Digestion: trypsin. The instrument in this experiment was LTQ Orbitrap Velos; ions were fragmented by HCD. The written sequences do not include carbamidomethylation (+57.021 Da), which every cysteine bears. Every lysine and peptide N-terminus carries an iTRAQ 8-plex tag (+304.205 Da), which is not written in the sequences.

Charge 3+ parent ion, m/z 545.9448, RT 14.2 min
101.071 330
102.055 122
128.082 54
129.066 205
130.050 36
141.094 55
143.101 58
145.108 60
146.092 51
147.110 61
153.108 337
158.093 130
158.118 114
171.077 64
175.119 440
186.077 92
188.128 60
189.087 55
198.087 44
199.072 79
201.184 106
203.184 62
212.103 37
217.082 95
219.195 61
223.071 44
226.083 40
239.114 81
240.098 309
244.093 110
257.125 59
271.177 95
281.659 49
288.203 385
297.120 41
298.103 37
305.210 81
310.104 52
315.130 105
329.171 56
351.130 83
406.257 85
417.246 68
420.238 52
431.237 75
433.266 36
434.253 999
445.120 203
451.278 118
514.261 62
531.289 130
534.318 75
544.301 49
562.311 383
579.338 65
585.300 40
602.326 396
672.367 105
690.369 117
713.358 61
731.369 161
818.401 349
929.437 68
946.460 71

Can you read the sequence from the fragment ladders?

The precursor appears at m/z 545.9448 with charge 3+; its neutral mass is 1634.813 Da.

y series, read from the C-terminus, beginning at water plus a proton (19.018):
y1 175.119: +156.101 = R
y2 288.203: +113.084 = L/I
y3 417.246: +129.043 = E
y4 531.289: +114.043 = N
y5 602.326: +71.037 = A
y6 731.369: +129.043 = E
y8 946.460: +215.091 = a gap consistent with N + T, or Q + S
Last y -> MH+ (whole peptide): 689.36 = an open gap

b series, N-terminal end first, starting from the mass of a proton (1.007):
b1 434.253: +433.246 = E with the terminal +304.21
b2 562.311: +128.058 = Q
b3 690.369: +128.058 = Q

That gives EQQ{215.091}EANELR; these steps do not settle the rest. Each L may be isoleucine.

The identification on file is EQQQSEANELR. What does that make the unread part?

215.091: QS, 215.091 by calculation
The peptide's calculated mass is 1634.817 Da.

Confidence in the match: secure
Peak assignments: 101.071 -> imm(Q); 102.055 -> imm(E); 158.093 -> y1-17; 175.119 -> y1; 189.087 -> int(SE-28); 199.072 -> int(SE-18); 217.082 -> int(SE); 226.083 -> int(NE-18); 244.093 -> int(NE); 257.125 -> int(QQ); 271.177 -> y2-17; 288.203 -> y2; 297.120 -> int(EAN-18); 305.210 -> cleaved tag; 315.130 -> int(EAN); 406.257 -> a1; 417.246 -> y3; 434.253 -> b1; 514.261 -> y4-17; 531.289 -> y4; 534.318 -> a2; 544.301 -> b2-18; 562.311 -> b2; 585.300 -> y5-17; 602.326 -> y5; 672.367 -> b3-18; 690.369 -> b3; 713.358 -> y6-18; 731.369 -> y6; 929.437 -> y8-17; 946.460 -> y8